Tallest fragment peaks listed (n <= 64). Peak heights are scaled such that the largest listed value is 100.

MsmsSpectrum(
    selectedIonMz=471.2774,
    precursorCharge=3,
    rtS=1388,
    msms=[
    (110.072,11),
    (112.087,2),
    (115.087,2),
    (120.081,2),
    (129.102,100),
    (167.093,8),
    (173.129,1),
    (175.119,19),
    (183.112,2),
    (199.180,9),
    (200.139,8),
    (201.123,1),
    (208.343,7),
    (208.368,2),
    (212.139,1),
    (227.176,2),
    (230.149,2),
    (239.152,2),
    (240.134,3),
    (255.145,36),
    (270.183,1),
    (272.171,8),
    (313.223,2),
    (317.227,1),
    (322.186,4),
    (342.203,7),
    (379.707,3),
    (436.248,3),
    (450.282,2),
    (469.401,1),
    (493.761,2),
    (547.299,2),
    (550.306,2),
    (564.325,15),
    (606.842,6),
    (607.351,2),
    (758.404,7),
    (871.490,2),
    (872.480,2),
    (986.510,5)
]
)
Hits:
- AKLLDLH[Carbamidomethyl]NKFR | 45%
- AKILDIH[Carbamidomethyl]NKFR | 45%
The sequence fits with Ile and with Leu.
Peak annotations (best match): y1 = 175.119, y2 = 322.186, y3 = 450.282, y4 = 564.325, y5 = 758.404, y5^2 = 379.707, y6 = 871.490, y6^2 = 436.248, y7 = 986.510, y7^2 = 493.761, y8^2 = 550.306, y9^2 = 606.842, b2 = 200.139, b3 = 313.223, y4-NH3 = 547.299, b2-NH3 = 183.112, LLD internal = 342.203, imm(H) = 110.072, imm(R-NH3) = 112.087, imm(F) = 120.081

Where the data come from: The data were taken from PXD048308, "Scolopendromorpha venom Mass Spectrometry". Sample details: organism: Hemiscolopendra marginata; material: whole venom; extract: tryptic digest with spiked E. coli protein standards. The digesting enzyme was trypsin. Mass spectrometer: Q Exactive HF.